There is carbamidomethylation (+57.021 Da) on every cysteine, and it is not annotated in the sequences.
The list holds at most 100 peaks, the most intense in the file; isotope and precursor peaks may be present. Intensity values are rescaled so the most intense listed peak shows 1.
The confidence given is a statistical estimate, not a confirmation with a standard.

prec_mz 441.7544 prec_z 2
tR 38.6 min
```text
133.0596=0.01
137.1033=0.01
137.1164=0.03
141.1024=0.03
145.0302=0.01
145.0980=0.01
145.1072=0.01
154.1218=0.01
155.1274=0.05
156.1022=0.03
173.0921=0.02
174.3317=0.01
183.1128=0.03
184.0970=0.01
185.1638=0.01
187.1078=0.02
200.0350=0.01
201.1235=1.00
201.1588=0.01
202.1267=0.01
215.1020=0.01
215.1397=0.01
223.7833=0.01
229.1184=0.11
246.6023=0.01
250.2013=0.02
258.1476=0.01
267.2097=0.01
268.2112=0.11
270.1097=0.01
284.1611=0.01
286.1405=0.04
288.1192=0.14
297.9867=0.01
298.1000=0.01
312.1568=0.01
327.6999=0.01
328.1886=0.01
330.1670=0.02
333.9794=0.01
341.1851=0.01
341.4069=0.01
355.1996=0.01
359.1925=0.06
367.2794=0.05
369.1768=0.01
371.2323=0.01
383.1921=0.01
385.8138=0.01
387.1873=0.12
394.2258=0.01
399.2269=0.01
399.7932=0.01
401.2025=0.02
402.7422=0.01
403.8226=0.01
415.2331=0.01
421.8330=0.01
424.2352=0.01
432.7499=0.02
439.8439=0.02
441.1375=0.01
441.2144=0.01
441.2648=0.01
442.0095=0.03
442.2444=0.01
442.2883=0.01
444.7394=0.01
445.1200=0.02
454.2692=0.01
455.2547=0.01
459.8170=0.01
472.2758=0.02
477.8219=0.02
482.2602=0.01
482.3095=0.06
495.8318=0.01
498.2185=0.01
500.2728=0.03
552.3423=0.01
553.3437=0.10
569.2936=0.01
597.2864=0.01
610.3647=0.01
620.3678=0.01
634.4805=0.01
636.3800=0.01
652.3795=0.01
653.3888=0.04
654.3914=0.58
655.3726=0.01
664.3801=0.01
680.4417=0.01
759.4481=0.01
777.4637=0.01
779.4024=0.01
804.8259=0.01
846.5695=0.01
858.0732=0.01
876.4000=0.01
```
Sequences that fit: {"DITADVLK[Label:13C(6)15N(2)]": "99%"}
Formula: C32[13C]6H67N7[15N]2O14
Intensity explained: 79%
Taxon: Escherichia coli
Precursor neutral mass: 881.494 Da
Order not fixed by the main ion series: D1-I2
Peak assignments:
201.12	a(2)
654.39	y(6)
288.12	int(TAD)
387.19	int(TADV)
268.21	y(2)
229.12	b(2)
553.34	y(5)
482.31	y(4)
367.28	y(3)
155.13	y(1)
286.14	int(ADV)
137.12	y(1)-H2O
432.75	p-H2O++
173.09	int(TA)
187.11	int(DV-CO)
330.17	b(3)
250.20	y(2)-H2O
401.20	b(4)
636.38	y(6)-H2O
498.22	b(5)-H2O
145.10	int(TA-CO)
215.10	int(DV)
597.29	b(6)-H2O
327.70	y(6)++
202.13	a(2) isotope
312.16	b(3)-H2O
399.23	int(ADVL)
328.19	int(DVL)
383.19	b(4)-H2O
270.11	int(TAD-H2O)
215.14	int(IT)

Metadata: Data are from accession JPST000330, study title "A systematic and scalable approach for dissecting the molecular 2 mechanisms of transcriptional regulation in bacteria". Sample from Escherichia coli. Digestion protease: trypsin. Instrument: LTQ Orbitrap Elite, HCD.